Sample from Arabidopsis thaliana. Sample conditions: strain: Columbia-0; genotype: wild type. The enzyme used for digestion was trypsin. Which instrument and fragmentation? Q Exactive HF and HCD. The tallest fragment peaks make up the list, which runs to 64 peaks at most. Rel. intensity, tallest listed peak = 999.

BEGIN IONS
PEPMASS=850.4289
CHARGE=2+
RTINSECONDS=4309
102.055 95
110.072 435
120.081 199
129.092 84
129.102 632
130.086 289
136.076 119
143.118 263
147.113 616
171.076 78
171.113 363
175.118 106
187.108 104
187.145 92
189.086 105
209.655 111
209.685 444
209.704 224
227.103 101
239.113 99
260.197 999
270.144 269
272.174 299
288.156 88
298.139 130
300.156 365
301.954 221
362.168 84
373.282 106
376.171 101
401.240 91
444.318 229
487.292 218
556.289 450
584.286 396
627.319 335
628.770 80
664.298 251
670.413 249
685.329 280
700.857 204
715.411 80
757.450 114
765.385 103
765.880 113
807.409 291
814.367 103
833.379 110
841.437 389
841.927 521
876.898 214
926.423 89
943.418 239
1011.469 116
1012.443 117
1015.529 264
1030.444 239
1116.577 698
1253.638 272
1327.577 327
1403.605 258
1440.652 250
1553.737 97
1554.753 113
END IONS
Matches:
1. GIEFHTEESPEAIIK, confident
Modifications: none; Chemical formula: C76H118N18O26; Cleavages seen: 12 of 14; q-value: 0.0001; Measured neutral mass: 1698.843 Da; Order not fixed by the main ion series: G1-I2, P10-E11
Peak identities:
- imm. E, 102.06
- imm. H, 110.07
- imm. F, 120.08
- y1-H2O, 129.10
- y1-NH3, 130.09
- a2, 143.12
- y1, 147.11
- b2, 171.11
- internal-PE, 227.10
- internal-HT, 239.11
- y2, 260.20
- internal-PEA, 298.14
- b3, 300.16
- y3, 373.28
- y4, 444.32
- a5, 556.29
- b5, 584.29
- y11 2+, 627.32
- b11 2+, 628.77
- b12 2+, 664.30
- y6, 670.41
- b6, 685.33
- y12 2+, 700.86
- y7, 757.45
- y13 2+, 765.39
- b7, 814.37
- precursor-H2O 2+, 841.44
- precursor-NH3 2+, 841.93
- b8, 943.42
- b9-H2O, 1012.44
- y9, 1015.53
- b9, 1030.44
- y10, 1116.58
- y11, 1253.64
- b12, 1327.58
- b13, 1440.65
- b14, 1553.74
- b14 M+1, 1554.75